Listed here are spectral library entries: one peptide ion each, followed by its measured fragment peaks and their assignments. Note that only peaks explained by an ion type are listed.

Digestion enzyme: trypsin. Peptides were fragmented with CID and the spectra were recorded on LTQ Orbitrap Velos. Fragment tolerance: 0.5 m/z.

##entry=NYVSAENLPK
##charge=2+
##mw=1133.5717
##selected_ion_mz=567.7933
peak_mz,rel_int,ion
244.15,11,y2
250.06,28,a2
261.06,3,b2-NH3
278.08,25,b2
357.27,3,y3
359.12,4,b3-H2O
377.18,48,b3
378.25,5,b3 isotope
429.17,3,y8^2+
464.20,6,b4
471.33,4,y4
517.31,4,b5-H2O
535.14,3,b5
558.99,23,p-H2O^2+
600.35,8,y5
671.40,15,y6
672.47,3,y6 isotope
758.44,100,y7
759.45,17,y7 isotope
839.44,3,y8-H2O
857.50,100,y8
858.48,20,y8 isotope
874.43,10,b8-NH3
875.40,3,b8-NH3 isotope
891.38,15,b8
892.51,3,b8 isotope
END
Estimated probability: 99%

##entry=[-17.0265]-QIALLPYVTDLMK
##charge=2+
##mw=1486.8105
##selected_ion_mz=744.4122
peak_mz,rel_int,ion
296.20,3,b3
381.11,10,a4
409.15,21,b4
483.76,3,y8^2+
494.32,4,a5
522.21,20,b5
540.37,3,y9^2+
607.27,4,y5
881.38,3,b8
966.43,100,y8
967.42,15,y8 isotope
1079.49,22,y9
1341.72,3,b12
END
Estimated probability: 99%

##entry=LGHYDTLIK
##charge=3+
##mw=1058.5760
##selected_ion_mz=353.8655
peak_mz,rel_int,ion
129.05,2,y1-H2O
147.12,2,y1
260.13,7,y2
293.69,11,b5^2+
308.14,3,b3
335.18,5,b6-H2O^2+
344.27,3,b6^2+
373.24,5,y3
376.80,3,y6^2+
456.32,6,y4-H2O
464.86,16,y8-H2O^2+
473.88,100,y8^2+
586.23,1,b5
589.30,2,y5
687.31,3,b6
752.37,2,y6
800.32,4,b7
801.32,1,b7 isotope
END
Estimated probability: 99%

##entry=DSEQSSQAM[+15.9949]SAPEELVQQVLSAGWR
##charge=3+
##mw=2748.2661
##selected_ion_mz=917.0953
peak_mz,rel_int,ion
418.20,24,y3
489.27,23,y4
576.30,68,y5
577.38,16,y5 isotope
689.41,43,y6
690.40,12,y6 isotope
788.54,18,y7
795.06,9,b15-H2O^2+
806.68,60,y14^2+
842.17,17,y15^2+
885.65,16,y16^2+
898.59,24,y8-H2O
899.55,27,y8-NH3
959.26,9,y17^2+
980.39,11,b9
981.60,15,b18^2+
994.71,16,y18^2+
1022.13,12,b19-H2O^2+
1031.19,74,b19^2+
1044.54,22,y9
1045.52,10,y9 isotope
1067.32,10,b10
1087.71,100,b20^2+
1102.37,15,y20^2+
1131.19,35,b21^2+
1138.45,34,b11
1139.41,18,b11 isotope
1145.88,10,y21^2+
1157.77,41,b22-H2O^2+
1166.73,28,b22^2+
1288.30,42,b24^2+
END
Estimated probability: 98%

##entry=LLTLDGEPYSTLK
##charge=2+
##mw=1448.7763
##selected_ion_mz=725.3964
peak_mz,rel_int,ion
227.09,5,b2
310.13,8,b3-H2O
328.22,12,b3
423.20,11,b4-H2O
448.28,6,y4
538.27,14,b5-H2O
556.30,13,b5
594.34,4,y5-NH3
603.45,45,y11-H2O^2+
611.34,13,y5
612.43,38,y11^2+
660.01,10,y12-H2O^2+
668.97,8,y12^2+
708.36,94,y6
709.34,27,y6 isotope
716.40,31,p-H2O^2+
742.41,6,b7
837.38,14,y7
838.43,5,y7 isotope
894.41,71,y8
895.41,24,y8 isotope
991.49,4,y9-H2O
1009.43,100,y9
1010.40,39,y9 isotope
1122.50,30,y10
1123.49,12,y10 isotope
1205.54,5,y11-H2O
1223.53,43,y11
1224.53,23,y11 isotope
END
Estimated probability: 99%

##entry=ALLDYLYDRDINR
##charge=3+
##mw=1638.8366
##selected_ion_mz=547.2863
peak_mz,rel_int,ion
185.05,3,b2
413.19,1,b4
476.32,4,y7^2+
486.01,6,y11^3+
532.60,4,y8^2+
614.43,10,y9^2+
671.99,27,y10^2+
728.50,100,y11^2+
END
Estimated probability: 99%